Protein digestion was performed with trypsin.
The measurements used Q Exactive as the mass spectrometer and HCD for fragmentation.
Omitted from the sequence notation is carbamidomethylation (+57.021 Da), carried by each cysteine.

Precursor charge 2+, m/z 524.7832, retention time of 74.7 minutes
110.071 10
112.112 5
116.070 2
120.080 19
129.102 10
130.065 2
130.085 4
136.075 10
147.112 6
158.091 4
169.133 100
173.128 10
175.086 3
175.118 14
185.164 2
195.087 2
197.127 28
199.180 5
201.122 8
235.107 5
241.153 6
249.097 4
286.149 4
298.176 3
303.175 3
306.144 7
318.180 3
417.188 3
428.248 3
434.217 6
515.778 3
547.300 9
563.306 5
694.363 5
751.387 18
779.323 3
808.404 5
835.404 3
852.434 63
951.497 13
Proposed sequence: PVTGFLMQR (99%)
Calculated monoisotopic mass: 1047.5535 Da | Mass error: -1.6 ppm | Share of listed intensity explained: 78% | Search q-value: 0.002 | Precursor neutral mass: 1047.552 Da | Stretches of unproven order: none
Explained peaks: y1 175.118 | y2 303.175 | y3 434.217 | y4 547.300 | y5 694.363 | y6 751.387 | y7 852.434 | y8 951.497 | b2 197.127 | b3 298.176 | y1-NH3 158.091 | y2-NH3 286.149 | y3-NH3 417.188 | y7-NH3 835.404 | a2 169.133 | p-H2O 2+ 515.778 | internal-VT-CO 173.128 | internal-VT 201.122 | internal-TGF 306.144 | internal-GFL 318.180 | imm. F 120.080